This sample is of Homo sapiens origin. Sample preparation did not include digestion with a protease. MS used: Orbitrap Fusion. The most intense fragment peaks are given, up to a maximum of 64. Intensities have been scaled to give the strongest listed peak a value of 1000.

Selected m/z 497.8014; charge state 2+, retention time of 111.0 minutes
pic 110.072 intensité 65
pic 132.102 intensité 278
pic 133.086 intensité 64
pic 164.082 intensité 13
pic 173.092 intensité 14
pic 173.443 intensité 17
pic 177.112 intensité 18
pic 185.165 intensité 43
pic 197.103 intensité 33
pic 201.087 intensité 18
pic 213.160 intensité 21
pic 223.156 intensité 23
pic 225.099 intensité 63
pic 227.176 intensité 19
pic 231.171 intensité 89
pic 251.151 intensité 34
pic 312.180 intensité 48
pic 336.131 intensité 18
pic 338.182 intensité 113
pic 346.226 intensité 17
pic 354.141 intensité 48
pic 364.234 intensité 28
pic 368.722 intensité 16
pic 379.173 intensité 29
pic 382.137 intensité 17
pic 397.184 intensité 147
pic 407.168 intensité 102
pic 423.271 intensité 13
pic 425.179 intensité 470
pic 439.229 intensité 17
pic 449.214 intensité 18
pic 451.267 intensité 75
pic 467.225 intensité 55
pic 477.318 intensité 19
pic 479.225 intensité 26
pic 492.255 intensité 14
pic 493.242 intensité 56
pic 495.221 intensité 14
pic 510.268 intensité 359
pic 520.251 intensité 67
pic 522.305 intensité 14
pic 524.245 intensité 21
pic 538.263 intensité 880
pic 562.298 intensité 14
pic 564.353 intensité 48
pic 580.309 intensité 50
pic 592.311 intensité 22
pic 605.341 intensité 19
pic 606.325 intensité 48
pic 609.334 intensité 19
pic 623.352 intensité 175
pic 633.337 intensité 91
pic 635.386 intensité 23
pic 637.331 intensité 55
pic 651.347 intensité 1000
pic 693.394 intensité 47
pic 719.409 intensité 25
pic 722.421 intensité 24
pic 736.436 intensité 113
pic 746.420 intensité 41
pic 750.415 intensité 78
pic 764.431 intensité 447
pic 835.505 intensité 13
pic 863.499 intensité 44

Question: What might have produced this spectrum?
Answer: AESHIILVL
Certainty: 0.85
Also possible: LTHDAILVI (0.10)
The fragments do not clearly separate these candidates.

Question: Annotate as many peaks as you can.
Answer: 110.072: H immonium | 132.102: y1 | 173.092: a2 | 197.103: int. SH-CO | 201.087: b2 | 213.160: y2-H2O | 223.156: int. HI-CO | 225.099: int. SH | 227.176: int. II | 231.171: y2 | 251.151: int. HI | 336.131: int. ESH-H2O | 338.182: int. SHI | 354.141: int. ESH | 364.234: int. HII | 397.184: a4 | 407.168: b4-H2O | 425.179: b4 | 451.267: int. SHII | 467.225: int. ESHI | 477.318: int. HIIL | 510.268: a5 | 520.251: b5-H2O | 538.263: b5 | 623.352: a6 | 633.337: b6-H2O | 651.347: b6 | 736.436: a7 | 746.420: b7-H2O | 764.431: b7 | 835.505: a8 | 863.499: b8

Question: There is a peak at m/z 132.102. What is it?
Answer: That peak, m/z 132.102, is y1: the last residue (L), charge 1+.

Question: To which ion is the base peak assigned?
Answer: m/z 651.347, ion b6, the first 6 residues (AESHII), charge 1+.

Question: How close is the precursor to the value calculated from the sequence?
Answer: The error is +2.4 ppm relative to the theoretical m/z of 497.8002.

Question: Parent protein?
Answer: Dolichyl-diphosphooligosaccharide--protein glycosyltransferase subunit TUSC3 (TUSC3, Q13454), residues 279 to 287.